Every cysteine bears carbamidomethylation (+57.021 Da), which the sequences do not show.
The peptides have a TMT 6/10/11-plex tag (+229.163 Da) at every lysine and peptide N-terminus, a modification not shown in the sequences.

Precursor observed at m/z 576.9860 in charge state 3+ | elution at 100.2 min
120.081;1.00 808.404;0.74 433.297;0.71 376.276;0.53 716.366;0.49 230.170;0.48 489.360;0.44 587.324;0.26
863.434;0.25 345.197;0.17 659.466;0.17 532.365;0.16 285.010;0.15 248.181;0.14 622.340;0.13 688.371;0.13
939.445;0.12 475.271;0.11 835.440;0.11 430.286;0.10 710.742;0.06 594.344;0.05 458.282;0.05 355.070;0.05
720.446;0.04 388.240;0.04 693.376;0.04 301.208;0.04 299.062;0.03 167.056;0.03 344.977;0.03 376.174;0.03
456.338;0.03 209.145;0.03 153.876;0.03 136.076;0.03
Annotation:
* 376.276 = y1
* 489.360 = y2
* 659.466 = y4
* 301.208 = b1
* 388.240 = b2
* 475.271 = b3
* 622.340 = b4
* 693.376 = b5
* 808.404 = b6
* 939.445 = b7
* 594.344 = a4
* 120.081 = imm. F
* 230.170 = cleaved tag
Proposed peptide: ASSFADMMGILK
Estimated confidence: very high, 99%
Theoretical neutral mass: 1727.9356 Da; Backbone bonds with an ion: 10 of 11; Protein: Mitochondrial fission regulator 1-like (Mtfr1l, Q9CWE0); Location: 233-244

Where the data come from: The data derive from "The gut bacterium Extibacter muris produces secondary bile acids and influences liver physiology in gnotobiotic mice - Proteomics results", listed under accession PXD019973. Taxon: Mus musculus. The sample: material: liver. Peptides were produced with trypsin as the protease. The instrument in this experiment was Q Exactive HF.